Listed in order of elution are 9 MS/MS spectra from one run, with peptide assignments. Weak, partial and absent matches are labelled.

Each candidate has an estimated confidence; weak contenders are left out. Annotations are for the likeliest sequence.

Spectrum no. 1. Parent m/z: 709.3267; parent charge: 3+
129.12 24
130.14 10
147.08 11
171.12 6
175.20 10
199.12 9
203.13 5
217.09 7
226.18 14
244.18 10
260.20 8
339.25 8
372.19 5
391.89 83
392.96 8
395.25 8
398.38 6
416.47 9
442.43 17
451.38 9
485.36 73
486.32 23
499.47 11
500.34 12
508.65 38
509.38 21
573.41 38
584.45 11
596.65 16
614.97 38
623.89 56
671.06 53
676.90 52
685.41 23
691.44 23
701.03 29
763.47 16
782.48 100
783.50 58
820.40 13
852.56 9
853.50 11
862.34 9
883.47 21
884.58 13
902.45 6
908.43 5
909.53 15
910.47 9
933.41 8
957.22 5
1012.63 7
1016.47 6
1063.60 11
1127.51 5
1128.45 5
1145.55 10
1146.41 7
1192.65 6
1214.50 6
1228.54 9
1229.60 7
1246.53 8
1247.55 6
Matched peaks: 129.12 y1-H2O; 147.08 y1; 244.18 b4^2+; 260.20 y2; 372.19 a3; 391.89 y7^2+; 442.43 y8^2+; 451.38 b8-H3PO4^2+; 485.36 y4; 486.32 y4 isotope; 500.34 b8^2+; 508.65 b9-H3PO4^2+; 573.41 b10-H3PO4^2+; 584.45 y5; 623.89 b11-H3PO4^2+; 676.90 precursor-H3PO4^3+; 685.41 y6; 782.48 y7; 783.50 y7 isotope; 820.40 y14^2+; 883.47 y8; 884.58 y8 isotope; 1012.63 y9; 1016.47 b9-H3PO4; 1127.51 y10; 1145.55 b10-H3PO4; 1146.41 b10-H3PO4 isotope; 1214.50 y11; 1246.53 b11-H3PO4; 1247.55 b11-H3PO4 isotope
Proposed peptides: {"KRDSES[+79.9663]ESDETPTVPQLK": "40%", "KRDSESES[+79.9663]DETPTVPQLK": "35%", "KRDS[+79.9663]ESESDETPTVPQLK": "25%"}
Protein's organism: Mus musculus
Measured neutral mass: 2124.958 Da

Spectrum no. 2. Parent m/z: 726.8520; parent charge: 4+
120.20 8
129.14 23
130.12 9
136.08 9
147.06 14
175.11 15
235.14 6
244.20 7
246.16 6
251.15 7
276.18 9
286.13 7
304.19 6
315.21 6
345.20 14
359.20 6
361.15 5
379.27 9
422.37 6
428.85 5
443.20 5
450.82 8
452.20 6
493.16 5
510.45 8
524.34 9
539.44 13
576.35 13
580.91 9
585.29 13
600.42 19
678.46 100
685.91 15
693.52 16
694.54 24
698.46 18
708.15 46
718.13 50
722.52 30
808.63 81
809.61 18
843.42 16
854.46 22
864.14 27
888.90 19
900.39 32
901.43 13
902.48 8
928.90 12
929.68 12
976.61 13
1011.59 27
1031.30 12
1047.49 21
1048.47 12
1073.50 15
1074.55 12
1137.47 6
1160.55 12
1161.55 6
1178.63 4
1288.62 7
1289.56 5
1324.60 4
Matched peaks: 120.20 Imm-F; 129.14 y1-H2O; 136.08 Imm-Y; 147.06 y1; 244.20 y4^2+; 246.16 y2; 286.13 b2; 359.20 y3; 422.37 b7^2+; 450.82 b8^2+; 452.20 b4-H2O; 524.34 b9^2+; 539.44 y14^3+; 580.91 b10^2+; 585.29 b5; 693.52 b12^2+; 722.52 precursor-H2O^4+; 808.63 y14^2+; 843.42 b7; 900.39 b8; 901.43 b8 isotope; 928.90 y16^2+; 1031.30 y18^2+; 1047.49 b9; 1048.47 b9 isotope; 1160.55 b10; 1161.55 b10 isotope; 1178.63 y10-NH3; 1288.62 b11; 1289.56 b11 isotope; 1324.60 y11
Proposed peptides: {"ERPSDEEGFLQPHGEKSSENYQIVK as its M+1 isotope": "98%"}
Monoisotopic mass: 2902.3733 Da
Intensity explained: 43%
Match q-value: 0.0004
Protein's organism: Mus musculus
Measured neutral mass: 2903.379 Da (M+1 peak)

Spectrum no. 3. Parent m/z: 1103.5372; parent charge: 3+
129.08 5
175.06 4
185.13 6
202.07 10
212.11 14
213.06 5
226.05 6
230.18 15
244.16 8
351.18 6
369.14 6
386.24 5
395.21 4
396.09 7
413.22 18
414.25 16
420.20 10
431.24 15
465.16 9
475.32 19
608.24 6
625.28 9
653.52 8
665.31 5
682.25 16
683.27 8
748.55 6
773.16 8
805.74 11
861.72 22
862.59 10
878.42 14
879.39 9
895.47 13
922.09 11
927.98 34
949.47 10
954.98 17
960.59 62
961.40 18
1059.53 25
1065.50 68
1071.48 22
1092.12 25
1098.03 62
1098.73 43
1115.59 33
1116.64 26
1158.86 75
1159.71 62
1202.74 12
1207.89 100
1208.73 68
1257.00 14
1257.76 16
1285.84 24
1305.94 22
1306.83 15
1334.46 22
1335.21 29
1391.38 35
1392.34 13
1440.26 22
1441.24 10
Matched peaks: none made
Proposed peptides: no peptide assigned
Measured neutral mass: 3307.590 Da

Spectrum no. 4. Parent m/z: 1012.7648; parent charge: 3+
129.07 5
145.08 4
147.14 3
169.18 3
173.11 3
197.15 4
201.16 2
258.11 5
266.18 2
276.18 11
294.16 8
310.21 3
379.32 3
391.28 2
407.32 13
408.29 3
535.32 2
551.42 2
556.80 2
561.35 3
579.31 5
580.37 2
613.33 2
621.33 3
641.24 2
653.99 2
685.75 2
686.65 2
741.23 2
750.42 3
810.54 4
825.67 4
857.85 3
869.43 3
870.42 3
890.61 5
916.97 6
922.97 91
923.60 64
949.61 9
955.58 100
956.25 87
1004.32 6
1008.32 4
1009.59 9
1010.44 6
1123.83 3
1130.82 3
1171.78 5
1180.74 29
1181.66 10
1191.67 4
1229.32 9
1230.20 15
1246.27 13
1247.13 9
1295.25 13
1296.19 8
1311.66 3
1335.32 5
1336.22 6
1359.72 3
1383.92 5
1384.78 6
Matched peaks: 129.07 y1-H2O; 145.08 a2; 147.14 y1; 173.11 b2; 258.11 y2-H2O; 276.18 y2; 391.28 y3; 561.35 b6-H2O; 579.31 b6; 580.37 b6 isotope; 621.33 y10^2+; 641.24 y5; 750.42 y12^2+; 857.85 y21^3+; 869.43 y7; 870.42 y14-H2O^2+; 922.97 y15^2+; 949.61 y24-H2O^3+; 955.58 y24^3+; 1180.74 y19^2+; 1229.32 y20^2+
Proposed peptides: {"TAPPVLPTGY[+79.9663]DSEEEEESRPMSYDEK": "65%", "TAPPVLPT[+79.9663]GYDSEEEEESRPMSYDEK": "20%", "TAPPVLPTGYDS[+79.9663]EEEEESRPMSYDEK": "5%"}
Protein's organism: Mus musculus
Measured neutral mass: 3035.273 Da

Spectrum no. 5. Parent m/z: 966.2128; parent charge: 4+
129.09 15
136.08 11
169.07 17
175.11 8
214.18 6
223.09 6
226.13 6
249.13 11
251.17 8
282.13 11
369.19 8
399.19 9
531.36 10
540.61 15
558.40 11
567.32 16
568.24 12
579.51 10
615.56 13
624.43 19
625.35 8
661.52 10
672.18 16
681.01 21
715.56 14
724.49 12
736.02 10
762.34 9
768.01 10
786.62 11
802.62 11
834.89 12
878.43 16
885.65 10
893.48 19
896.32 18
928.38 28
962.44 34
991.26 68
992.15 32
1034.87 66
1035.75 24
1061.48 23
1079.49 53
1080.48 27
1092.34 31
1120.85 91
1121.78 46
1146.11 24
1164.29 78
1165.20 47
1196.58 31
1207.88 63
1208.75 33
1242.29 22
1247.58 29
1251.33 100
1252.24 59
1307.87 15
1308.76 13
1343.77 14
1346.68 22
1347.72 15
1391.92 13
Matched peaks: 129.09 y1-H2O; 136.08 Imm-Y; 369.19 b4-NH3; 540.61 b11^2+; 558.40 b6; 624.43 b13^2+; 681.01 b14^2+; 724.49 b15^2+; 736.02 y13^2+; 762.34 b8; 768.01 b16^2+; 834.89 y24^3+; 893.48 y16^2+; 896.32 y26^3+; 1034.87 y19^2+; 1061.48 b11-H2O; 1079.49 b11; 1080.48 b11 isotope; 1092.34 y20^2+; 1120.85 y21^2+; 1164.29 y22^2+; 1196.58 b25^2+; 1207.88 y23^2+; 1247.58 b13; 1251.33 y24^2+; 1343.77 y26^2+
Proposed peptides: {"KEAGGDFGSETPALSSSGDSPVN[+0.9840]SLSTTEDTYRVSLAK": "65%", "KEAGGDFGSETPALSSSGDSPVNSLSTTEDTYRVSLAK as its M+1 isotope": "15%"}
Measured neutral mass: 3860.822 Da

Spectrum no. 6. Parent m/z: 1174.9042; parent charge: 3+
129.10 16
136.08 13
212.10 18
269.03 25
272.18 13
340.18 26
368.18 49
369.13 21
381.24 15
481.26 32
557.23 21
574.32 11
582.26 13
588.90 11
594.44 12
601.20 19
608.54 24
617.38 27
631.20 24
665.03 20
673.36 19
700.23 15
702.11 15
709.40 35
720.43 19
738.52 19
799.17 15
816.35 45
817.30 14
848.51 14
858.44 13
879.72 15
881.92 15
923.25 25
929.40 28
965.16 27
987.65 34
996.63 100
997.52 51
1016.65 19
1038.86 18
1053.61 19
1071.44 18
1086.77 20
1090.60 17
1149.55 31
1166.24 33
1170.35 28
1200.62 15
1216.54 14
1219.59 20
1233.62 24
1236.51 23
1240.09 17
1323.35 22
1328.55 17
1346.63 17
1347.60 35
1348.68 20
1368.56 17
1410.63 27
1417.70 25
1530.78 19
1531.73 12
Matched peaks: 129.10 y1-H2O; 136.08 Imm-Y; 381.24 y3; 557.23 b6-NH3; 574.32 b6; 601.20 y5; 617.38 b12^2+; 673.36 b7; 709.40 b14^2+; 816.35 y7; 817.30 y7 isotope; 881.92 y17-H2O^2+; 929.40 y8; 987.65 y19-H2O^2+; 996.63 y19^2+; 1149.55 y10; 1216.54 b12-NH3; 1219.59 y11-NH3; 1233.62 b12; 1236.51 y11; 1328.55 b13-H2O; 1346.63 b13; 1410.63 y13; 1417.70 b14; 1530.78 b15; 1531.73 b15 isotope
Proposed peptides: {"SGETQAVDKTDTIAIPNGVITSSSGYITNGYM[+15.9949]SK as its M+1 isotope": "80%", "SGETQAVDKTDTIAIPN[+0.9840]GVITSSSGYITNGYM[+15.9949]SK": "5%"}
Protein's organism: Mus musculus
Measured neutral mass: 3521.691 Da (M+1 peak)

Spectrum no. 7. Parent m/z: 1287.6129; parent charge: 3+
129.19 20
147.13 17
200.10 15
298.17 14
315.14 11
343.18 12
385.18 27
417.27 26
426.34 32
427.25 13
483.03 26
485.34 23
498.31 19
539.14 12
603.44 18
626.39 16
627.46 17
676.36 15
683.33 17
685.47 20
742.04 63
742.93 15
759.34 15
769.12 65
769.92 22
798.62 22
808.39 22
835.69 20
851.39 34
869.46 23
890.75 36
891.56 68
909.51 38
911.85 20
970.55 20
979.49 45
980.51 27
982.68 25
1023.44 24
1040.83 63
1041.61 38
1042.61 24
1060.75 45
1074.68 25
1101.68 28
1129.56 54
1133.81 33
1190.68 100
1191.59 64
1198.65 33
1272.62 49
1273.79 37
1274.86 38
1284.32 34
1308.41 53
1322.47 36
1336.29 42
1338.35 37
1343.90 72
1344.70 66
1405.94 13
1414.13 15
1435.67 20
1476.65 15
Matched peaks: 200.10 a2; 426.34 b7^2+; 685.47 b11^2+; 808.39 y8; 851.39 b7; 891.56 b15^2+ or b23^3+; 909.51 y9; 1040.83 y20^2+; 1190.68 y12; 1191.59 y12 isotope; 1336.29 b23^2+; 1435.67 y14; 1476.65 b26^2+
Proposed peptides: {"LNTHNRN[+0.9840]EPEYNIGQPGTEIFNMPAITGAGLMTCR": "35%", "LN[+0.9840]THNRNEPEYNIGQPGTEIFNMPAITGAGLMTCR": "15%", "LNTHN[+0.9840]RNEPEYNIGQPGTEIFNMPAITGAGLMTCR": "15%", "LNTHNRNEPEYNIGQ[+0.9840]PGTEIFNMPAITGAGLMTCR": "10%"}
Measured neutral mass: 3859.817 Da

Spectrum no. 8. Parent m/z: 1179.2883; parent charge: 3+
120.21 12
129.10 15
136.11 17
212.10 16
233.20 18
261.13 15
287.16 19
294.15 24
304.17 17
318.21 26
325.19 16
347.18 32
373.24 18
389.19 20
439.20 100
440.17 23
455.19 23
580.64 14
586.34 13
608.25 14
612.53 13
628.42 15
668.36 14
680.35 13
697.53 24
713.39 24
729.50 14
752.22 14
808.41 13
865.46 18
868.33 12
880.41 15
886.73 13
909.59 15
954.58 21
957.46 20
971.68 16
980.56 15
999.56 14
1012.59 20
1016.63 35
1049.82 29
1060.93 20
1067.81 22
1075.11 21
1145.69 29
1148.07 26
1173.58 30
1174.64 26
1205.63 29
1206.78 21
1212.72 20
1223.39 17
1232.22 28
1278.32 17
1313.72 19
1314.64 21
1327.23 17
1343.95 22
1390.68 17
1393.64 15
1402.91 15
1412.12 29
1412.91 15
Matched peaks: 129.10 y1-H2O; 136.11 Imm-Y; 233.20 a2; 261.13 b2; 318.21 b3; 389.19 b4; 713.39 b7; 729.50 y6; 909.59 b9; 1049.82 y30^3+ or y9-H2O; 1067.81 y9; 1145.69 a11; 1173.58 b11; 1174.64 b11 isotope; 1232.22 y24^2+; 1313.72 y25^2+; 1412.12 y27^2+
Proposed peptides: {"FLGAPNLPVYTVDCSSSGTSILTGSPIQVQNIKK as its M+1 isotope": "45%", "FLGAPNLPVYTVDCSSSGTSILTGSPIQ[+0.9840]VQNIKK": "30%"}
Measured neutral mass: 3534.843 Da (M+1 peak)

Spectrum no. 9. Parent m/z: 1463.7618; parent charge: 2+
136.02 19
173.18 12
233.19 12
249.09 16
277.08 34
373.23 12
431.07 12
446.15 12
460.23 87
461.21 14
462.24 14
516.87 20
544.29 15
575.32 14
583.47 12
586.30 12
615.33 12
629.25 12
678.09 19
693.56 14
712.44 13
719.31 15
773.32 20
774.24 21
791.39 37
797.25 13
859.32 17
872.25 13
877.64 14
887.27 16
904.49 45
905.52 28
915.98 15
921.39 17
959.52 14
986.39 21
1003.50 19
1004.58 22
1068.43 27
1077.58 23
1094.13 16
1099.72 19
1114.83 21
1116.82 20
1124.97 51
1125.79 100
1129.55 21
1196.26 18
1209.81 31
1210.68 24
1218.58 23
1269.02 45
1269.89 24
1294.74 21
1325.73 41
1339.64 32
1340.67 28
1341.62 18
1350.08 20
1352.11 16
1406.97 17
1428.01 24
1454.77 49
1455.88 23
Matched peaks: 136.02 Imm-Y; 249.09 a2; 277.08 b2; 373.23 y3; 460.23 y4; 461.21 y4 isotope; 544.29 b5-H2O; 575.32 y5; 719.31 y7; 773.32 b7-H2O; 791.39 b7; 904.49 b8; 905.52 b8 isotope; 959.52 y9-NH3; 1003.50 b9; 1099.72 b10-NH3; 1116.82 y20-H2O^2+ or b10; 1125.79 y20^2+; 1209.81 y22-H2O^2+; 1210.68 y11; 1218.58 y22^2+; 1269.02 y23^2+; 1325.73 b12-H2O or y24^2+; 1339.64 y12; 1340.67 y12 isotope
Proposed peptides: {"IYLTADNLVLNLQ[+0.9840]DESFTRGSDSLIK": "50%", "IYLTADNLVLNLQDESFTRGSDSLIK as its M+1 isotope": "35%", "IYLTADNLVLN[+0.9840]LQDESFTRGSDSLIK": "10%"}
Protein's organism: Mus musculus
Measured neutral mass: 2925.509 Da

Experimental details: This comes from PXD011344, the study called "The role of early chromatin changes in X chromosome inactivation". The biological material was derived from Mus musculus. Sample details: strain: TX1072 female embryonic stem cell line or derived clone; material: embryonic stem cell nuclear extract; extract: anti-FLAG immunoprecipitation, on-bead digest. Proteolytic enzyme: trypsin. Fragment spectra were generated by HCD and measured on Orbitrap Fusion. MS2 resolution: low (0.5 m/z tolerance).